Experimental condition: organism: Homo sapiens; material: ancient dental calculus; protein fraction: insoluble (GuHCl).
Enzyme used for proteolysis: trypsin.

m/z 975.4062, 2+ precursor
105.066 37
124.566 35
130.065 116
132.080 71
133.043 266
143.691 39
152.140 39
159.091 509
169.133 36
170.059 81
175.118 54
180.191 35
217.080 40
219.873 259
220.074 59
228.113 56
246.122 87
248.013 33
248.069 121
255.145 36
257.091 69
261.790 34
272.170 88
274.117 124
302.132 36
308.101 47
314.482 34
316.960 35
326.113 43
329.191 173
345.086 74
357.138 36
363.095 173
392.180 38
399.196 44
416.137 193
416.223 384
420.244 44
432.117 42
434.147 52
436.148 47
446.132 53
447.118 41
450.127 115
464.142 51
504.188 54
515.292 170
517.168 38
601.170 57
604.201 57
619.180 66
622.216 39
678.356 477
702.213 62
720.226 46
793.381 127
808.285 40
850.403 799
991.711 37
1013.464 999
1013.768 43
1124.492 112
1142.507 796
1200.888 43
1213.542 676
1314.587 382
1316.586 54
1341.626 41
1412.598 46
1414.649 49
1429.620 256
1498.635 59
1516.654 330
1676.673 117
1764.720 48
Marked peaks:
mz,ion
175.118,y1
272.170,y2
329.191,y3
416.223,y4
515.292,y5
678.356,y6
793.381,y7
850.403,y8
1013.464,y9
1142.507,y10
1213.542,y11
1314.587,y12
1429.620,y13
1516.654,y14
1676.673,y15
274.117,b2
434.147,b3
808.285,b7
255.145,y2-17
399.196,y4-17
1124.492,y10-18
1412.598,y13-17
1498.635,y14-18
416.137,b3-18
246.122,a2
217.080,internal DT
220.074,internal SC[Carbamidomethyl]-28
248.069,internal SC[Carbamidomethyl]
302.132,internal TAE
345.086,internal C[Carbamidomethyl]SD-18
363.095,internal C[Carbamidomethyl]SD
450.127,internal SC[Carbamidomethyl]SD
464.142,internal C[Carbamidomethyl]SDT
133.043,C(cam) immonium
159.091,W immonium
Possible peptides:
* WSC[Carbamidomethyl]SDTAEYGDYVSGPR (0.99)
Modified residues: carbamidomethylation on C3
Formula: C83H116N22O31S
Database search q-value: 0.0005
Neutral mass: 1948.798 Da